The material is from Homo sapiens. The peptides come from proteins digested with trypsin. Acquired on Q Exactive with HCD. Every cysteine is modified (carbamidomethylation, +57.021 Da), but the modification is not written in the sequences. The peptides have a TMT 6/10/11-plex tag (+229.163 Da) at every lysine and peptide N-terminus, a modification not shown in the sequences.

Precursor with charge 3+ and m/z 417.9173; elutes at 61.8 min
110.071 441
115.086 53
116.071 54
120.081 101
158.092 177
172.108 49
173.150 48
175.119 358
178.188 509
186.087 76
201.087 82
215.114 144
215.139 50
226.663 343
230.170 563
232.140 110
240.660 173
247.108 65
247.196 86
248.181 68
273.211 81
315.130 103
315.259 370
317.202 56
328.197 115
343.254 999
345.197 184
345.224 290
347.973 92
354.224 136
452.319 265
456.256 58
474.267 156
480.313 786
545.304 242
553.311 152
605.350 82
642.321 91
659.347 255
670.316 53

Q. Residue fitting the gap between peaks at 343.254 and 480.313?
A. Here the gap is 137.059, a match for histidine (H) with its residue mass of 137.059.

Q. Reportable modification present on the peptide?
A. No, none.

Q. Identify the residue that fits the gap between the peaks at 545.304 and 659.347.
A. A gap of 114.043 fits asparagine (N), residue mass 114.043.

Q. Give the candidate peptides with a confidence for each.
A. LHLNAELGR, probability 99%

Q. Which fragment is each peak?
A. b1 (343.254), b2 (480.313), cleaved tag (230.170), imm H (110.071), a1 (315.259), y1 (175.119), y3 (345.224), a2 (452.319), y6 (659.347), y5 (545.304), y1-NH3 (158.092), b2²⁺ (240.660), y4 (474.267), y2-NH3 (215.114), b4²⁺ (354.224), y3-NH3 (328.197), y2 (232.140), int NAE (315.130), y6-NH3 (642.321), int AE (201.087), int NA (186.087), y4-H2O (456.256)